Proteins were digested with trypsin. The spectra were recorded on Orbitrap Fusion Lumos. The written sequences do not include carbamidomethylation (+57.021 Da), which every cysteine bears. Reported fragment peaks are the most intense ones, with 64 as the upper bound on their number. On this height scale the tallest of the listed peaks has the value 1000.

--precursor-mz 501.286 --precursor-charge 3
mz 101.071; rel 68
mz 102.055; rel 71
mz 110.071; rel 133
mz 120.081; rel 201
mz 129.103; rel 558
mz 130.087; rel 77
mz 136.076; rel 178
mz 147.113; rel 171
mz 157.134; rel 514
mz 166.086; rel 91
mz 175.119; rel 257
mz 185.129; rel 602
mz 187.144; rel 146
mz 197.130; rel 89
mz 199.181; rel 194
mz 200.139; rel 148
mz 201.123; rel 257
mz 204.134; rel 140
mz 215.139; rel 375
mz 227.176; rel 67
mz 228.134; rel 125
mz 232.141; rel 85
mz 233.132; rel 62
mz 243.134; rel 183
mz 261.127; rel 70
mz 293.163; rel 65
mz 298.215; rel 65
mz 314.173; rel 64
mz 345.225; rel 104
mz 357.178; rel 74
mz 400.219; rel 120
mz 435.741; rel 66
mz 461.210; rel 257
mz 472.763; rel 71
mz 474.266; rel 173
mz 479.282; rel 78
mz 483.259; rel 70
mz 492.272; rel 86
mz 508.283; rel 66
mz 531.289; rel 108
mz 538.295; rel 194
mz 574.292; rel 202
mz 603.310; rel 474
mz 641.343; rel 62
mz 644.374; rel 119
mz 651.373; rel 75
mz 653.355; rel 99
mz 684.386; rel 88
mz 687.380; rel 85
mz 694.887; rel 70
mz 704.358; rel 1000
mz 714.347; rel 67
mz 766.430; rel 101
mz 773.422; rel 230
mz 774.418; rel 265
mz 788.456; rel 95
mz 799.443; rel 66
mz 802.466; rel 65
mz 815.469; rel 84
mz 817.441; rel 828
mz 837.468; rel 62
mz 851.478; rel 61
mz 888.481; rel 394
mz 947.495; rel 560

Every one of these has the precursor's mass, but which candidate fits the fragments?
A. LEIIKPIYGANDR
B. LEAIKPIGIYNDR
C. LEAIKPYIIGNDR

LEAIKPYIIGNDR, listed as C. Tally of matched b and y ions: 3 for A, 6 for B and 10 for C.

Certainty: very strong, 99%
Peaks accounted for: immonium E = 102.055, immonium Y = 136.076, y1 = 175.119, a2 = 215.139, b2 = 243.134, b3 = 314.173, y4 = 461.210, y9^2+ = 538.295, y5 = 574.292, y6 = 687.380, y12^2+ = 694.887, b7 = 815.469, y8 = 947.495